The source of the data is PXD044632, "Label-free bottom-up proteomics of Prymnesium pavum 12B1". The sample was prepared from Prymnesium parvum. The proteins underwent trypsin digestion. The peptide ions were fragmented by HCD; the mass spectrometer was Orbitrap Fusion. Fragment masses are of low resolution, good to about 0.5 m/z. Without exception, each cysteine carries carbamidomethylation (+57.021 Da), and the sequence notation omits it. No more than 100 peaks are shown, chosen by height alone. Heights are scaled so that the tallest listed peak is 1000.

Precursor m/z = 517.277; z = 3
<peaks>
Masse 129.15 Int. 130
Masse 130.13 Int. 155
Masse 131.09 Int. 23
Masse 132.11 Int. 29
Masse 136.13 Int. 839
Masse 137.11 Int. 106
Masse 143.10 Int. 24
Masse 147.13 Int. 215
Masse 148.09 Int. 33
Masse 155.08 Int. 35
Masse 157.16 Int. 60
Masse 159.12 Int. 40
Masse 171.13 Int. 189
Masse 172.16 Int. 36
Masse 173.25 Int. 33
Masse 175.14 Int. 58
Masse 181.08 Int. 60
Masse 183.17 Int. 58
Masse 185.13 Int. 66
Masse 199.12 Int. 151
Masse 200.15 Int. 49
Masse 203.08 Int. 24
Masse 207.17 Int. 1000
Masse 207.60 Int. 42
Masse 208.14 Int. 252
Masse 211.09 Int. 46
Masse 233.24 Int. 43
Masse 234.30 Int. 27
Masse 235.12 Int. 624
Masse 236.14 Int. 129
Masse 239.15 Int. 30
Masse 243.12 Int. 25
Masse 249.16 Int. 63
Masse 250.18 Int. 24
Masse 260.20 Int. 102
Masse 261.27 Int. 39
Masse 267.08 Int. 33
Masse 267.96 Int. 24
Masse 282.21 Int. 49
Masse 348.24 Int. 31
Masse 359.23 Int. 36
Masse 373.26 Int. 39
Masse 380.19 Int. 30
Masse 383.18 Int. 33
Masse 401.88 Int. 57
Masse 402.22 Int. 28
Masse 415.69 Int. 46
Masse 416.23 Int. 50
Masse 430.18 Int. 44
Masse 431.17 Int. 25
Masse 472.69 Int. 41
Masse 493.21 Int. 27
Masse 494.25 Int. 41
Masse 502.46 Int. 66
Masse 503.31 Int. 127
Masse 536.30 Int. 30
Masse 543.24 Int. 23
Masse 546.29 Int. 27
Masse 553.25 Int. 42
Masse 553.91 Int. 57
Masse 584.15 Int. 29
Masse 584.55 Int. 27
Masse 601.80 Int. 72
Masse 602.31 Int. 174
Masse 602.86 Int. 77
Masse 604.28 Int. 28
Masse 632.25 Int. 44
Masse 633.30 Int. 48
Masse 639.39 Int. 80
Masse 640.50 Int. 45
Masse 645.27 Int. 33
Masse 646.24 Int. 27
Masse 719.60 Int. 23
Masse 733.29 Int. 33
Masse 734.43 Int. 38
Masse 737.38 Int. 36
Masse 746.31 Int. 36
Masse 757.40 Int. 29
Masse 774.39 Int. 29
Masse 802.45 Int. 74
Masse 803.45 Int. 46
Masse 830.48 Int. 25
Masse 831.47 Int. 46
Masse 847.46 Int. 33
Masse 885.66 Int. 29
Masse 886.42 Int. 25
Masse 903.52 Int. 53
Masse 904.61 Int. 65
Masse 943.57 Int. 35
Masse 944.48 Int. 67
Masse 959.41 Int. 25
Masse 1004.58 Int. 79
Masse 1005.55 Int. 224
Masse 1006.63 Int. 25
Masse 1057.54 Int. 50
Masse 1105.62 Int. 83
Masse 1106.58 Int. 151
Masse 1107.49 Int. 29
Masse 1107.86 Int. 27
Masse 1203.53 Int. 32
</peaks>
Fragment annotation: 147.13 = y1 +K | 260.20 = y2 +L | 373.26 = y3 +I | 639.39 = y5 +HE | 802.45 = y6 +Y | 903.52 = y7 +T | 1004.58 = y8 +T | 1105.62 = y9 +T | 602.31 = y10^2 +P | 235.12 = b2 +AY | 348.24 = b3 +L | 546.29 = b5 +PT | 129.15 = y1-H2O | 130.13 = y1-NH3 | 207.17 = a2 | 136.13 = Y immonium | 803.45 = y6 13C
Best match: AYLPTTTYHEILK
Probability: 99%
Competing matches: none found
Modified residues: none
Chemical formula: C73H112N16O21
Calculated monoisotopic mass: 1548.8188 Da
Matched intensity: 47%
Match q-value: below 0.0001
Precursor neutral mass: 1548.809 Da
Order taken from the database: A1-Y2, H9-E10